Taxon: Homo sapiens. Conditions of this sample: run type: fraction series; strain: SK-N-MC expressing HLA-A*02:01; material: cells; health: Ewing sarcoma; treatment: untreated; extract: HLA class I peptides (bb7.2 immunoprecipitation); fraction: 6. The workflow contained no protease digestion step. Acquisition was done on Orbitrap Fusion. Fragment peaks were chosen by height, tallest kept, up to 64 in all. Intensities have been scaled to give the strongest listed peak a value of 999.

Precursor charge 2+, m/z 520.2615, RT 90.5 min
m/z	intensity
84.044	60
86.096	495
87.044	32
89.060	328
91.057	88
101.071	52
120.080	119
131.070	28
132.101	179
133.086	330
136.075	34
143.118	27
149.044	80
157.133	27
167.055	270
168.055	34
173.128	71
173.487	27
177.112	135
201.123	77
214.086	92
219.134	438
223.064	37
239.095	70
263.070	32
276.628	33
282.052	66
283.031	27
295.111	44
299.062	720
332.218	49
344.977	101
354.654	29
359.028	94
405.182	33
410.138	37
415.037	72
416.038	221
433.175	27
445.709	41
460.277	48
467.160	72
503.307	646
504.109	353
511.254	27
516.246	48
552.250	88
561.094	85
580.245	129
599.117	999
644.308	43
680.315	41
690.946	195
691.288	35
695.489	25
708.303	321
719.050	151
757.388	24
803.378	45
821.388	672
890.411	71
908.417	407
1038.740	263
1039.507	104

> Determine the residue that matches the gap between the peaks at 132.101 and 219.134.
For a gap of 87.033, the match is serine (S), with residue mass 87.032.

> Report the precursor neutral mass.
Neutral mass = 2 × (m/z − 1.00728) = 1038.508 Da.

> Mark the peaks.
mz,ion
132.101,y1 +L
219.134,y2 +S
332.218,y3 +I
460.277,y4 +Q
295.111,b2 +FM[Oxidation]
410.138,b3 +D
467.160,b4 +G
580.245,b5 +I
708.303,b6 +Q
821.388,b7 +I
908.417,b8 +S
201.123,y2-H2O
516.246,b5-CH4SO
644.308,b6-CH4SO
757.388,b7-CH4SO
803.378,b7-H2O
890.411,b8-H2O
552.250,a5
511.254,precursor-H2O^2
1039.507,precursor
433.175,internal-M[Oxidation]DGI
84.044,imm. Q-NH3
86.096,imm. L/I
101.071,imm. Q
120.080,imm. F

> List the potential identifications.
FM[Oxidation]DGIQISL (prob. 0.99)

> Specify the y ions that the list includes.
y1, y2, y3 and y4.

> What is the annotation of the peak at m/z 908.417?
The peak at m/z 908.417 is the ion b8, which here means the first 8 residues (FMDGIQIS), charge 1+.

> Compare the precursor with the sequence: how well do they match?
By calculation the m/z is 520.2601, which means an error of +2.8 ppm.